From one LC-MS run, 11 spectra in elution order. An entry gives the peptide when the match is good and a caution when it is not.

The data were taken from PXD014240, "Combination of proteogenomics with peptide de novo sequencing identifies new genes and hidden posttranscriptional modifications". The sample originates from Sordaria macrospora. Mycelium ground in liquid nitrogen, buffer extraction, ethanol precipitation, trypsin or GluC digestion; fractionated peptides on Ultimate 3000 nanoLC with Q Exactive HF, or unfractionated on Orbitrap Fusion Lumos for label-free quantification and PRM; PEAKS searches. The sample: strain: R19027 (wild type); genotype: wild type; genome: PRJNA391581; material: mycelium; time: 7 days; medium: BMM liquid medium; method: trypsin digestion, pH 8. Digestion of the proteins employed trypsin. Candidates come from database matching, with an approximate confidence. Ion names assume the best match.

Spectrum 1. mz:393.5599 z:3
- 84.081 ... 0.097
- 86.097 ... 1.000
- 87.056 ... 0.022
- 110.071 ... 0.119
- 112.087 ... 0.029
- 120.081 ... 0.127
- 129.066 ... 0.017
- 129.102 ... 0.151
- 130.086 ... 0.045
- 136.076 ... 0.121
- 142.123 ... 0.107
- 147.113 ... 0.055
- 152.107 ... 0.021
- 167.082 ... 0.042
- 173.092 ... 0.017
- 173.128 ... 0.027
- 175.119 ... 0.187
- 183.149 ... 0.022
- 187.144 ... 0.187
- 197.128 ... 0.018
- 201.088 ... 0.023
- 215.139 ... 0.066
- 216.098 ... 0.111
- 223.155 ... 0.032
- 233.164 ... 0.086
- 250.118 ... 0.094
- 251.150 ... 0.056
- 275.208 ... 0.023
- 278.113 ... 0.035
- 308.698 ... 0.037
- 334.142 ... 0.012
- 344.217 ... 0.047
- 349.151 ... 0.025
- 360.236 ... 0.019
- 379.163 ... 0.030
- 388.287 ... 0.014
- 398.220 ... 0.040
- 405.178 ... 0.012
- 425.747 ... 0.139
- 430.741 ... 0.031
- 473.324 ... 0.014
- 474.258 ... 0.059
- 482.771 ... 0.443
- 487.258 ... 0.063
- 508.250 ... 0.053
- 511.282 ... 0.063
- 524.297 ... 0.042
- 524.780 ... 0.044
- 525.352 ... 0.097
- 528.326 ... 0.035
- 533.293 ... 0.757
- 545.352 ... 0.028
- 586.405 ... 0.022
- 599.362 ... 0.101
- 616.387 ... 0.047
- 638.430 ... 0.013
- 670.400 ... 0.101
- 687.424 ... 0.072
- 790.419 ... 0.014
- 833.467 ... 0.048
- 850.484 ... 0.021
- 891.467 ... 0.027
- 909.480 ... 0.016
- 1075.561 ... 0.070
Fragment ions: 86.097 [immonium L/I] | 87.056 [immonium N] | 112.087 [immonium R-17] | 136.076 [immonium Y] | 173.092 [int(AT)] | 175.119 [y1] | 187.144 [a2] | 197.128 [b2-18] | 215.139 [b2] | 216.098 [int(TN)] | 250.118 [int(NY-28)] | 278.113 [int(NY)] | 308.698 [y5^2] | 344.217 [y6^2] | 349.151 [int(NYA)] | 379.163 [int(TNY)] | 425.747 [y7^2] | 474.258 [y8-17^2] | 482.771 [y8^2] | 524.780 [y9-17^2] | 528.326 [y4-17] | 533.293 [y9^2] | 545.352 [y4] | 599.362 [y5-17] | 616.387 [y5] | 670.400 [y6-17] | 687.424 [y6] | 833.467 [y7-17] | 850.484 [y7]
Sequences that fit:
- ITNYAATIRR | 99%
Modified residues: none; Theoretical neutral mass: 1177.6568 Da; Matched intensity: 70%; Bonds covered: 7 of 9; Measured neutral mass: 1177.658 Da; Specificity: one end was not made by the enzyme; Stretches of unproven order: T7-R9

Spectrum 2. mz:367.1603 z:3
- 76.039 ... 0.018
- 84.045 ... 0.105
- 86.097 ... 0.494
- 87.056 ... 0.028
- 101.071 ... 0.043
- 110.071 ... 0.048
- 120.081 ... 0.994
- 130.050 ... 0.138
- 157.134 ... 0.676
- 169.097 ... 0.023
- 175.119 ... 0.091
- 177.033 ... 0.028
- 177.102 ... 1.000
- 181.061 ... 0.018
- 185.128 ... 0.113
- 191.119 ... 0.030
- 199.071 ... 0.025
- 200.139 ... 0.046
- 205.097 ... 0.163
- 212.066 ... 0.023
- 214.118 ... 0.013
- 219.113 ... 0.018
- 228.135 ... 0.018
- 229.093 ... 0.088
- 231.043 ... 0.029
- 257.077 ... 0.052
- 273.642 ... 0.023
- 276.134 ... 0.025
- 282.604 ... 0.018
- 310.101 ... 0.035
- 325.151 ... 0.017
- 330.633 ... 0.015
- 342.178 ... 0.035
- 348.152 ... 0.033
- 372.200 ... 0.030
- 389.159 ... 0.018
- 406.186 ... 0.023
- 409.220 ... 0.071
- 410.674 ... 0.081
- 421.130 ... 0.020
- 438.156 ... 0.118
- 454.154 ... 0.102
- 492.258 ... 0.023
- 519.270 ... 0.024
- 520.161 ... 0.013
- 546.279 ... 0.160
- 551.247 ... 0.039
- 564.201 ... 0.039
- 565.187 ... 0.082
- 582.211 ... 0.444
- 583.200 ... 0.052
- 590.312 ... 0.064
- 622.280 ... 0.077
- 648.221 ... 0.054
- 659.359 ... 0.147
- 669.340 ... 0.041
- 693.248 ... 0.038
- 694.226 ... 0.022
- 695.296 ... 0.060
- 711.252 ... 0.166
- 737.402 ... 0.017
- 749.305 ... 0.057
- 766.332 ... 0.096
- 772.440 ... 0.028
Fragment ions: 84.045 [immonium Q-17] | 86.097 [immonium L/I] | 101.071 [immonium Q] | 120.081 [immonium F] | 157.134 [int(AI-28)] | 175.119 [y1] | 177.102 [a2] | 185.128 [int(AI)] | 191.119 [int(FA-28)] | 205.097 [b2] | 219.113 [int(FA)] | 276.134 [b3] | 348.152 [y6^3] | 565.187 [y2-18] | 583.200 [y2] | 693.248 [y3-18] | 694.226 [y3-17] | 711.252 [y3]
Sequences that fit:
- GFAIQC[+305.0682]R | 65%
- other | 35%
Measured neutral mass: 1098.459 Da

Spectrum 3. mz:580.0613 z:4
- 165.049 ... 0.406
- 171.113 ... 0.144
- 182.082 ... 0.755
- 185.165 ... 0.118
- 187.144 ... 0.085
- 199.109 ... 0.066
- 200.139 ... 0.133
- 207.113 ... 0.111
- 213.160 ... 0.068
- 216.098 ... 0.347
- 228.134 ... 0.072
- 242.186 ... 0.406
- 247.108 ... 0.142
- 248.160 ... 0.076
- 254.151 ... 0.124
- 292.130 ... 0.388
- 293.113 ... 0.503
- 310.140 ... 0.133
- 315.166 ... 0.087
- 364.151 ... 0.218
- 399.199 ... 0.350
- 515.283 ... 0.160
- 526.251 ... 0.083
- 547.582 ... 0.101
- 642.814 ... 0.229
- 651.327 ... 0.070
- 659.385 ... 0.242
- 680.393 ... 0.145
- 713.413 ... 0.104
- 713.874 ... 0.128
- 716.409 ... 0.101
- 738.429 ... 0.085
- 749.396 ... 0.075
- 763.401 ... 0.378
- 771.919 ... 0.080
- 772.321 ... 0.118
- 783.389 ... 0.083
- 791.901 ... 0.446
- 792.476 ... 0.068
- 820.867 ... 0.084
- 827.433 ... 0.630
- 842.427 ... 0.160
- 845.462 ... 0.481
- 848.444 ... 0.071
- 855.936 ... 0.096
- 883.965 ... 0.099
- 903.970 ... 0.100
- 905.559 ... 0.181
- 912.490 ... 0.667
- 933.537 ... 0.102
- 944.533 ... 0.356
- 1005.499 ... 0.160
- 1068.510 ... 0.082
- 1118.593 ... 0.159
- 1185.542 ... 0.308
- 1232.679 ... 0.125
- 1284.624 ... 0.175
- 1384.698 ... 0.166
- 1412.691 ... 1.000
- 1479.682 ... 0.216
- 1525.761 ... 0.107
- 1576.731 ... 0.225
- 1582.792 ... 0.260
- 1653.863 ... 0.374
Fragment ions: 182.082 [y1] | 242.186 [b2] | 292.130 [y2-18] | 293.113 [y2-17] | 310.140 [y2] | 364.151 [y3-17] | 515.283 [int(PTSTK)] | 713.874 [b13^2] | 763.401 [b14^2] | 827.433 [b15^2] | 883.965 [b16^2] | 903.970 [b17-17^2] | 912.490 [b17^2] | 1653.863 [b15]
Sequences that fit:
- LKPTSTKPTHDGYVQLGIAQY | 90%
Modified residues: none; Theoretical neutral mass: 2316.2114 Da; Matched intensity: 36%; Bonds covered: 8 of 20; Organism: Sordaria macrospora; Measured neutral mass: 2316.216 Da; Specificity: one end was not made by the enzyme; Stretches of unproven order: L1-K2, P3-Y13, I18-A19

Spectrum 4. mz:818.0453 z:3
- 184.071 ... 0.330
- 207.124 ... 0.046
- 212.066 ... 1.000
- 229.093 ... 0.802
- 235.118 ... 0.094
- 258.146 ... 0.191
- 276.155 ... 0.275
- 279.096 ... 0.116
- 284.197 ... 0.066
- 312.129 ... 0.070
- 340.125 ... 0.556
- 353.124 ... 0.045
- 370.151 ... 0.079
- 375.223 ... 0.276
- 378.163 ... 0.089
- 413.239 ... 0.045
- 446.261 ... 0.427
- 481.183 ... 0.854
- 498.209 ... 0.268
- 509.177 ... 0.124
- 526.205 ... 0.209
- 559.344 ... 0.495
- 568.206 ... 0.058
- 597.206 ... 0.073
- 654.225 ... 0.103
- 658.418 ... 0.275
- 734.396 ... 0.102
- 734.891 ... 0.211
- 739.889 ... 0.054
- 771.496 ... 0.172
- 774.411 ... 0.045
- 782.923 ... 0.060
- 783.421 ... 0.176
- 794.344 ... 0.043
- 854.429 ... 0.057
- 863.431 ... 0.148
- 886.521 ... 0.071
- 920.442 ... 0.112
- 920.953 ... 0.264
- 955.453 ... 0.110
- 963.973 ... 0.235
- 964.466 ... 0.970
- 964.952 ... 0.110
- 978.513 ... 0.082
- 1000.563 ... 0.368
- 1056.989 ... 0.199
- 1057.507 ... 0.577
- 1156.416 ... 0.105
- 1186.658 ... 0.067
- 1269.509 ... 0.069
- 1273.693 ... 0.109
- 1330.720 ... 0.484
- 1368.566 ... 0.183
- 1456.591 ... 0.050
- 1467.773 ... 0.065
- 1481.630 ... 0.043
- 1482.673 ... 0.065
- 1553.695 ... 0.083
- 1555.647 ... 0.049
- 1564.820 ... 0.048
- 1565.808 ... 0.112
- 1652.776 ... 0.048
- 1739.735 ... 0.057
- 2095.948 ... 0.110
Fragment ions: 184.071 [a3] | 207.124 [int(PH-28)] | 212.066 [b3] | 235.118 [int(PH)] | 258.146 [y2-18] | 276.155 [y2] | 284.197 [int(VLA)] | 312.129 [a4] | 340.125 [b4] | 375.223 [y3] | 413.239 [int(LAVE)] | 446.261 [y4] | 498.209 [a5] | 509.177 [b5-17] | 526.205 [b5] | 559.344 [y5] | 658.418 [y6] | 734.396 [y14^2] | 771.496 [y7] | 774.411 [y15-17^2] | 782.923 [y15^2] | 854.429 [y16-17^2] | 886.521 [y8] | 920.442 [y17^2] | 955.453 [y18-17^2] | 963.973 [y18^2] | 1000.563 [y9] | 1056.989 [y19^2] | 1186.658 [y11] | 1273.693 [y12] | 1330.720 [y13] | 1467.773 [y14] | 1564.820 [y15] | 2095.948 [y19-17]
Sequences that fit:
- D[-18.0106]GGQWSDC[+57.0215]PHGSSVNDLVLAVEK | 85%
- other | 15%
Modified residues: dehydration on D1 and carbamidomethylation on C8; Theoretical neutral mass: 2451.1125 Da; Matched intensity: 56%; Bonds covered: 17 of 22; Organism: Sordaria macrospora; Measured neutral mass: 2451.114 Da; Stretches of unproven order: D1-G3, D7-C8, S13-V14, E22-K23

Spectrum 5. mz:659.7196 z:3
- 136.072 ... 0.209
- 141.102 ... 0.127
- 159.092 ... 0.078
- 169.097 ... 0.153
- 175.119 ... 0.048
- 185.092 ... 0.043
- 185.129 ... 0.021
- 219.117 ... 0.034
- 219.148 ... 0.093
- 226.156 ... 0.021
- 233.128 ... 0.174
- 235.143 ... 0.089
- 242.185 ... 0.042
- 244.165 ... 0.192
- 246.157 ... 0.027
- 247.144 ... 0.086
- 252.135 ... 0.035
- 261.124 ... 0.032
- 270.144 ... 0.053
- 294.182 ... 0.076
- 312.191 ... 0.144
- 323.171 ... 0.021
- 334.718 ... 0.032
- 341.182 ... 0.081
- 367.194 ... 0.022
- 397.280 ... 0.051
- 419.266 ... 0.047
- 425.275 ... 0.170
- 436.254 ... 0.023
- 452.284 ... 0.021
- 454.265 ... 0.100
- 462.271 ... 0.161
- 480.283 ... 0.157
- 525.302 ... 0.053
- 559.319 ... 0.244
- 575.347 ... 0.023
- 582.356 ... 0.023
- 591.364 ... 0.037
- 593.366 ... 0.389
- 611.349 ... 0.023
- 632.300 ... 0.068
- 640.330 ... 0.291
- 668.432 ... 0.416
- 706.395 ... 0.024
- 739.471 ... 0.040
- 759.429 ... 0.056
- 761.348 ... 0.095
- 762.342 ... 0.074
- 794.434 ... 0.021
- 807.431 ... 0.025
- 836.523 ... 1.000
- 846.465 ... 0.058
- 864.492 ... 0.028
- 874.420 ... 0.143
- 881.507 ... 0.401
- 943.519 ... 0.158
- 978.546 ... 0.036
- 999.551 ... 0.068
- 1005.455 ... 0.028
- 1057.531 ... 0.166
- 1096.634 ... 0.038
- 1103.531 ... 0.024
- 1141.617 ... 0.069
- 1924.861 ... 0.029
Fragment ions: 226.156 [y2-18] | 242.185 [b2] | 244.165 [y2] | 252.135 [int(PAT-18)] | 270.144 [int(PAT)] | 294.182 [int(PTL-18)] | 312.191 [int(PTL)] | 334.718 [y6^2] | 341.182 [int(PATA)] | 367.194 [int(PAPT)] | 425.275 [int(PTLI)] | 454.265 [int(PATAL)] | 480.283 [int(PAPTL)] | 525.302 [int(PATALA)] | 582.356 [b6] | 593.366 [int(PAPTLI)] | 668.432 [y6] | 739.471 [y7] | 836.523 [y8] | 864.492 [b9-17] | 881.507 [b9] | 978.546 [b10] | 1096.634 [y10] | 1141.617 [b11]
Sequences that fit:
- LKPATALADPYPAPTLIPK | 45%
- LKPATALADPYPAPTIIPK | 45%
I/L variants: identical fragment masses.
Measured neutral mass: 1976.137 Da

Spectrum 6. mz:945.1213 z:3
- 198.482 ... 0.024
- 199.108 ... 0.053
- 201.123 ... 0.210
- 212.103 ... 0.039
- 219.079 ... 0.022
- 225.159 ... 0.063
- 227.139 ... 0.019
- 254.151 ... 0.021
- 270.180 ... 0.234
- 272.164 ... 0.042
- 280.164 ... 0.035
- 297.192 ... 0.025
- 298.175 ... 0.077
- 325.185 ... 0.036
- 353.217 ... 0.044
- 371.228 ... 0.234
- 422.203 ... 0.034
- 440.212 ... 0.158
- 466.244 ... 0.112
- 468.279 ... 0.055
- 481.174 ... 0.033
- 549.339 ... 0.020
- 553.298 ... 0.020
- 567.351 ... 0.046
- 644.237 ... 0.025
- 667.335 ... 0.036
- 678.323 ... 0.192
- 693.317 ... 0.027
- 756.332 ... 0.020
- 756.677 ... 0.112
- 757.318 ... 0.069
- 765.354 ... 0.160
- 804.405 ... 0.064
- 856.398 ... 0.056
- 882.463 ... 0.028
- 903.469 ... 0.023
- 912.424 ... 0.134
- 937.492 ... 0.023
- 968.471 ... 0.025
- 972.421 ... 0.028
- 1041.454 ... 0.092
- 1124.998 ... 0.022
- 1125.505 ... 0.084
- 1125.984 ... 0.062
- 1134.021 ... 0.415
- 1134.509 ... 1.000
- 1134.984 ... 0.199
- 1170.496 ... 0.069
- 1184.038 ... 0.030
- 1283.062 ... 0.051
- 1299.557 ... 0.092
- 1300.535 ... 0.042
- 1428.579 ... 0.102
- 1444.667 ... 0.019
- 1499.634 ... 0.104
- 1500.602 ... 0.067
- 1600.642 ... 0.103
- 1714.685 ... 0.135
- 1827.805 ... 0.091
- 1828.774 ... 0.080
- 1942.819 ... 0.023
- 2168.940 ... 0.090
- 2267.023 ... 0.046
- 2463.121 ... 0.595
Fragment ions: 199.108 [int(TP)] | 201.123 [int(VT)] | 212.103 [int(PGG)] | 254.151 [int(VPG)] | 270.180 [b3] | 280.164 [int(VTP-18)] | 298.175 [int(VTP)] | 325.185 [int(PGGL)] | 353.217 [b4-18] | 371.228 [b4] | 440.212 [int(PGGLD)] | 466.244 [y3] | 468.279 [b5] | 549.339 [b6-18] | 553.298 [int(PGGLDL)] | 567.351 [b6] | 678.323 [y5] | 765.354 [y6] | 912.424 [y7] | 1041.454 [y8] | 1124.998 [y20-18^2] | 1125.505 [y20-17^2] | 1134.021 [y20^2] | 1170.496 [y9] | 1299.557 [y10] | 1428.579 [y11] | 1499.634 [y12] | 1827.805 [y15] | 1942.819 [y16] | 2267.023 [y20] | 2463.121 [y22]
Sequences that fit:
- AVVTPVPGGLDLNTAEEEEFSPDKM[+31.9898]R | 85%
- other | 15%
Modified residues: dioxidation on M25; Theoretical neutral mass: 2832.3488 Da; Matched intensity: 57%; Bonds covered: 15 of 25; Organism: Sordaria macrospora; Measured neutral mass: 2832.342 Da; Stretches of unproven order: A1-V3, P7-L10, L12-T14, P22-D23, K24-R26

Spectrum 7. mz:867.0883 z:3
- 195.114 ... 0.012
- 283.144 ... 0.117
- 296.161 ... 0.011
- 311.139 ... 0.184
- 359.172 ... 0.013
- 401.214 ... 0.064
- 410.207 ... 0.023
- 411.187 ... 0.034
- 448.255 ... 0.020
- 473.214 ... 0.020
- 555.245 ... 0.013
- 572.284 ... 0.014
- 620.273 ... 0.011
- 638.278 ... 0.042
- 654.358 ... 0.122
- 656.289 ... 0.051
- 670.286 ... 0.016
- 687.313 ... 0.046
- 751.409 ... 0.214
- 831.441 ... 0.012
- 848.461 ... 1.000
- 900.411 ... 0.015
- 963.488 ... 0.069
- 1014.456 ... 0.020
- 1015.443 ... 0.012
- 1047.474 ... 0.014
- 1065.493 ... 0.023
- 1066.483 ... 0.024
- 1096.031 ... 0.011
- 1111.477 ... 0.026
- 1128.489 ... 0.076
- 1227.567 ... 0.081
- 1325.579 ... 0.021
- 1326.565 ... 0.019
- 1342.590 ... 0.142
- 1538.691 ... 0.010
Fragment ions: 195.114 [int(PP)] | 283.144 [a2] | 296.161 [int(PPT)] | 311.139 [b2] | 359.172 [int(PFN)] | 401.214 [y3] | 410.207 [b3] | 411.187 [int(PPTD)] | 448.255 [int(PPPGV)] | 473.214 [int(PFNN)] | 572.284 [int(PFNNV)] | 654.358 [y6] | 687.313 [int(PFNNVD)] | 751.409 [y7] | 831.441 [y8-17] | 848.461 [y8] | 963.488 [y9] | 1047.474 [b10-18] | 1065.493 [b10]
Sequences that fit:
- FYVPPTDGSTPFNNVDPPPGVPER | 90%
Modified residues: none; Theoretical neutral mass: 2598.2391 Da; Matched intensity: 77%; Bonds covered: 8 of 23; Organism: Sordaria macrospora; Measured neutral mass: 2598.243 Da; Specificity: one end was not made by the enzyme; Stretches of unproven order: F1-Y2, P4-T10, P11-V15, P19-V21, P22-R24

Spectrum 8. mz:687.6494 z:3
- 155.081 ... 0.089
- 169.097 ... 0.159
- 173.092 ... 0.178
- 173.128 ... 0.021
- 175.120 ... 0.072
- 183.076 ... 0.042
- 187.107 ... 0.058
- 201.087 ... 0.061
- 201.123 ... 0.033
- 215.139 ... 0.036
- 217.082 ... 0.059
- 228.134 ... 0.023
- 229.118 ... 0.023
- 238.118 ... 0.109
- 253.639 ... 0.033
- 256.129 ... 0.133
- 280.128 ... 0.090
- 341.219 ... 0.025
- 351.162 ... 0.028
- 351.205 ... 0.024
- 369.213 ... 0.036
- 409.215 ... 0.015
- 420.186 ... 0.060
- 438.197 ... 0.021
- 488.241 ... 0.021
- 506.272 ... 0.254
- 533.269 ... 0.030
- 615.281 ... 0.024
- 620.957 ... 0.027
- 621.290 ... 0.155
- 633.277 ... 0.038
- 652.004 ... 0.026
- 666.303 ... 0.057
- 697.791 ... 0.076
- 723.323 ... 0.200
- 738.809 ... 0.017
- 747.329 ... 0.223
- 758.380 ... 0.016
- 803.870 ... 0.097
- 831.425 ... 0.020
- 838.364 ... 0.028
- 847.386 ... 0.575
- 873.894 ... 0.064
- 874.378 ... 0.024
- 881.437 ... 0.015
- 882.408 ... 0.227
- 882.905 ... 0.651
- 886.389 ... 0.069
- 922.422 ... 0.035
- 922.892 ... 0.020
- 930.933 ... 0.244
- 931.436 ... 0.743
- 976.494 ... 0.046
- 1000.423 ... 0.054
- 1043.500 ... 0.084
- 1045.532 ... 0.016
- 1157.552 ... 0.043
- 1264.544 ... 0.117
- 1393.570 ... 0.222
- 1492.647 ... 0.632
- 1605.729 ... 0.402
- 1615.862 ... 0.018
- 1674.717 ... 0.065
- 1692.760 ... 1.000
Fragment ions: 169.097 [int(AP)] | 173.092 [a2] | 173.128 [int(SI-28)] | 175.120 [y1] | 183.076 [b2-18] | 201.087 [b2] | 201.123 [int(SI)] | 229.118 [int(VE)] | 238.118 [int(PAS-18)] | 253.639 [y4^2] | 256.129 [int(PAS)] | 280.128 [b3-18] | 351.162 [b4-18] | 369.213 [int(PASI)] | 409.215 [y3] | 438.197 [b5-18] | 506.272 [y4] | 620.957 [y16^3] | 666.303 [y5] | 723.323 [y6] | 838.364 [y14-17^2] | 873.894 [y15-17^2] | 882.408 [y15^2] | 886.389 [y7] | 922.422 [y16-17^2] | 930.933 [y16^2] | 1000.423 [y8] | 1043.500 [b10-18] | 1157.552 [b11-18] | 1264.544 [y10] | 1393.570 [y11] | 1492.647 [y12] | 1605.729 [y13] | 1692.760 [y14]
Sequences that fit:
- EAPASIVELENYGC[+57.0215]PFSR, carrying a sodium ion in place of a proton (+21.982 Da) at an undetermined site | 90%
Organism: Sordaria macrospora; Measured neutral mass: 2059.926 Da

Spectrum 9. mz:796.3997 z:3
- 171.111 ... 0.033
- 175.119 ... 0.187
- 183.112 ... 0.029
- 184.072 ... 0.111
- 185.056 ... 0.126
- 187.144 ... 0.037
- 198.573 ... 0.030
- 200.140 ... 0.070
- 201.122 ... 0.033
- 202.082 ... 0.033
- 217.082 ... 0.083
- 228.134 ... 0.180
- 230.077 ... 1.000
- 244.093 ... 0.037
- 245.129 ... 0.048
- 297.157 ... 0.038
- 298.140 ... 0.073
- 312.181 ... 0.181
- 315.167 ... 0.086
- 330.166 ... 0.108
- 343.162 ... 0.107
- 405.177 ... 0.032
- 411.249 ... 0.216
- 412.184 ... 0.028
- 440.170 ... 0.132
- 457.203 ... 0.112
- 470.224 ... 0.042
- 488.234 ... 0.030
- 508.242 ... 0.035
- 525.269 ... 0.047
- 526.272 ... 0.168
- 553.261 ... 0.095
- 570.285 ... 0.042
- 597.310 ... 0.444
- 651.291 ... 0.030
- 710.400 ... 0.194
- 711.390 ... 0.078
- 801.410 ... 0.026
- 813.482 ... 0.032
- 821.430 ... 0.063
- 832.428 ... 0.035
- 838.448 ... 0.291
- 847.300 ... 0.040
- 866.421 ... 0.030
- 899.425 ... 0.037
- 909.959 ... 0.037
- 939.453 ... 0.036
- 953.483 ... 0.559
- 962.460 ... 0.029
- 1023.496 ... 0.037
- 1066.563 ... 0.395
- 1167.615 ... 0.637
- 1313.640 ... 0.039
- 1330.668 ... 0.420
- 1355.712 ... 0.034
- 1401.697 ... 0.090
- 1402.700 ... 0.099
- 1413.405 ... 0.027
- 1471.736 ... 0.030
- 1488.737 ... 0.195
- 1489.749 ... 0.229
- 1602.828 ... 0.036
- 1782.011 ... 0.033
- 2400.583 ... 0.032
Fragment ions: 175.119 [y1] | 183.112 [int(LS-18)] | 200.140 [int(IN-28)] | 201.122 [int(LS)] | 202.082 [a2] | 217.082 [int(SE)] | 228.134 [int(IN)] | 230.077 [b2] | 244.093 [int(DQ)] | 312.181 [y2] | 315.167 [a3] | 330.166 [int(LSE)] | 343.162 [b3] | 411.249 [y3] | 440.170 [b4-17] | 457.203 [b4] | 525.269 [y9-17^2] | 526.272 [y4] | 553.261 [b5-17] | 570.285 [b5] | 597.310 [y5] | 710.400 [y6] | 801.410 [y14^2] | 821.430 [y7-17] | 838.448 [y7] | 953.483 [y8] | 1066.563 [y9] | 1167.615 [y10] | 1313.640 [y11-17] | 1330.668 [y11] | 1401.697 [y12] | 1402.700 [y12 iso1] | 1471.736 [y13-17] | 1488.737 [y13] | 1489.749 [y13 iso1]
Sequences that fit:
- NN[+0.9840]INLSELSAYTLDQIADVHR | 75%
- N[+0.9840]NINLSELSAYTLDQIADVHR | 25%
Too few site-determining ions to place the modification firmly.
Organism: Sordaria macrospora; Measured neutral mass: 2386.177 Da

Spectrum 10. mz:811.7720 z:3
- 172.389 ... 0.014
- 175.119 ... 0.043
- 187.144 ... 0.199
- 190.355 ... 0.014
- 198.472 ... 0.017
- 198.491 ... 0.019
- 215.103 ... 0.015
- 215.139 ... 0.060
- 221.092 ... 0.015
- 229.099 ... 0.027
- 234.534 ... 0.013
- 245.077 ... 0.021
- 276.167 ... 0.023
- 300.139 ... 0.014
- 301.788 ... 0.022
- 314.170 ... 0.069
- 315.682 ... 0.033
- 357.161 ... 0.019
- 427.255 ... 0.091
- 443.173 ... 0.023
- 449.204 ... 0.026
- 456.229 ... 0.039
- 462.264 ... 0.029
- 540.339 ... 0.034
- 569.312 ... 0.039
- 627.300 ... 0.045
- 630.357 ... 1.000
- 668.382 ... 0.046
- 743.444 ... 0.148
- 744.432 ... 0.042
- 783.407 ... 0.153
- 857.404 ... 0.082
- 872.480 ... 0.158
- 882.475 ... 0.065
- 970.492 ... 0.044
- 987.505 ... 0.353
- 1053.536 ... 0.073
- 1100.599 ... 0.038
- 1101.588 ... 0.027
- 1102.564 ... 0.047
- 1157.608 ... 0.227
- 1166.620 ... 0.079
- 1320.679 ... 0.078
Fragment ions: 175.119 [y1] | 187.144 [a2] | 215.103 [int(VD)] | 215.139 [b2] | 221.092 [int(YG)] | 245.077 [int(DE)] | 276.167 [y2] | 314.170 [int(VDV)] | 315.682 [y6^2] | 427.255 [int(VLVD)] | 449.204 [int(YGLD)] | 462.264 [y4] | 630.357 [y6] | 743.444 [y7] | 872.480 [y8] | 970.492 [y9-17] | 987.505 [y9] | 1100.599 [y10] | 1157.608 [y11] | 1320.679 [y12]
Sequences that fit:
- TIPM[+15.9949]AGVLVDVYGLDELPASVTR via the M+1 peak | 90%
Modified residues: oxidation on M4; Theoretical neutral mass: 2431.2669 Da; Matched intensity: 74%; Bonds covered: 11 of 22; Organism: Sordaria macrospora; Measured neutral mass: 2432.294 Da (M+1 peak); Stretches of unproven order: T1-I2, P3-V11, P18-A19, S20-V21

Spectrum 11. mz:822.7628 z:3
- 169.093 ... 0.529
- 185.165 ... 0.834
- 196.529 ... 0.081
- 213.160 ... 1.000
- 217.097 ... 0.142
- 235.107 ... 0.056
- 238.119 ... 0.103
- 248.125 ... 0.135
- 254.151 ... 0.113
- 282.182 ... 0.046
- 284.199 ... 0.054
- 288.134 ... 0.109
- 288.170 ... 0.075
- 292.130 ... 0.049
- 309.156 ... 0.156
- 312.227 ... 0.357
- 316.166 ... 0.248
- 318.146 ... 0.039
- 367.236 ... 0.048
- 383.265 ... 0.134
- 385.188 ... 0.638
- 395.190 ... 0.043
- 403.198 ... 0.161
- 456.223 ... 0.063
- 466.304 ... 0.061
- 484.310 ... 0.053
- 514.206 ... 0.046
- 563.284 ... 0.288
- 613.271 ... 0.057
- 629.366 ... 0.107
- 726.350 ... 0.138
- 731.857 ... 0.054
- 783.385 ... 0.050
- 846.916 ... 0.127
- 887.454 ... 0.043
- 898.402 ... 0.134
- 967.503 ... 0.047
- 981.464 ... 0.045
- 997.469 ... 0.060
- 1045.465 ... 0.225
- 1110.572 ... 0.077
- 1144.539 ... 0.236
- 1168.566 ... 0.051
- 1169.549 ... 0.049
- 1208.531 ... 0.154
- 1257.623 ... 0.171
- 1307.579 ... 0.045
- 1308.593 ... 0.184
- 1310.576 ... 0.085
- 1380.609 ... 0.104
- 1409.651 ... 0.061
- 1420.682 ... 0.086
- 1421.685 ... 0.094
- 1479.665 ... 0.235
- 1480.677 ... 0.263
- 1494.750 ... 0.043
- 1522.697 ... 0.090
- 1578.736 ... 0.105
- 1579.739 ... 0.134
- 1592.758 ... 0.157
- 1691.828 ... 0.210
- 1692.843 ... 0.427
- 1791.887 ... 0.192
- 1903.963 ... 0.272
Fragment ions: 185.165 [a2] | 213.160 [b2] | 248.125 [y3] | 282.182 [int(LPA)] | 312.227 [b3] | 316.166 [int(PAF)] | 383.265 [b4] | 395.190 [y4] | 403.198 [int(PAFS)] | 466.304 [b5-18] | 484.310 [b5] | 514.206 [int(HNFD)] | 563.284 [y6] | 629.366 [b6-18] | 887.454 [b16-17^2] | 1691.828 [b15] | 1692.843 [b15 iso1] | 1903.963 [b17]
Sequences that fit:
- VIVATYFGDIVHNFDVLPAFSAA | 90%
Modified residues: none; Theoretical neutral mass: 2465.2631 Da; Matched intensity: 43%; Bonds covered: 8 of 22; Organism: Sordaria macrospora; Measured neutral mass: 2465.267 Da; Specificity: one end was not made by the enzyme; Stretches of unproven order: V1-I2, Y6-D15, V16-L17, P18-A19, S21-A23